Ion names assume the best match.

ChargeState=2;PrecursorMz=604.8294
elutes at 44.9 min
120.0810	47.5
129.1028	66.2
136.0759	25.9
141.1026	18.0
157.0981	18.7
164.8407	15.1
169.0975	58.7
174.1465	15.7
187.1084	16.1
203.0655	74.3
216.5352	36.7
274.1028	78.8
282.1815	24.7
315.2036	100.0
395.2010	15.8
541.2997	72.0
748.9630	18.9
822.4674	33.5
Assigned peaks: 315.2036 (y3 +PAK), 541.2997 (y5 +PE), 822.4674 (y8 +PAI), 203.0655 (b2 +SD), 274.1028 (b3 +A), 129.1028 (y1-H2O), 141.1026 (internal PA-CO), 169.0975 (internal PA), 282.1815 (internal ALP)
Proposed sequence: SDALPAIPEPAK
How sure: probable
Modified residues: none; Molecular formula: C54H89N13O18; Intensity explained: 71%; Bond coverage: 5 of 11; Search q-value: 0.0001; Observed mass: 1207.644 Da; Order not fixed by the main ion series: S1-D2, P5-I7, P8-E9, P10-K12

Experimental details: Conditions of this sample: material: conidial surface peptides (trypsin shaving); medium: potato dextrose agar. Proteolysis: trypsin. Spectra were acquired on Q Exactive HF.